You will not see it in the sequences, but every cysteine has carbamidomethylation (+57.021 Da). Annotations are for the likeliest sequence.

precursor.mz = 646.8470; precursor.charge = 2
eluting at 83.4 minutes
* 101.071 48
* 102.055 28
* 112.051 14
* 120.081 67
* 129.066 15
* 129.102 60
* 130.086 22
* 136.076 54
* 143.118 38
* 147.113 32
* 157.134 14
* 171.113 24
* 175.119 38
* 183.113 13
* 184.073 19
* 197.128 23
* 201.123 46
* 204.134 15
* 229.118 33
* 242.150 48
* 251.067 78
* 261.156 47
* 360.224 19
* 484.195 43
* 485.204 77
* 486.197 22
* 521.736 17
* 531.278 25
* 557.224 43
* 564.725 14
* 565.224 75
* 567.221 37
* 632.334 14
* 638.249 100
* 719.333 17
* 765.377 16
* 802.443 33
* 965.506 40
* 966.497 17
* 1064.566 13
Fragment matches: y1 (175.119), y4 (531.278), y5 (632.334), y7 (802.443), y8 (965.506), y9 (1064.566), b2 (229.118), a1 (102.055), a2 (201.123), imm(Y) (136.076)
Possible identities:
1. EVVYGLTELNR, firm, 99%
PTMs: none
Protein's organism: Chlorella vulgaris
Measured neutral mass: 1291.679 Da
Order not fixed by the main ion series: E1-V2, G5-L6, E8-N10

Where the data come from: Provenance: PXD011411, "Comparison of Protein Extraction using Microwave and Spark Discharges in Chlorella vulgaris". The analysed material came from Chlorella vulgaris. Conditions of this sample: material: whole cells; treatment: spark discharge; extract: pellet; time: directly processed. Digestion was done with trypsin. Spectra were acquired by HCD fragmentation; the instrument was Q Exactive.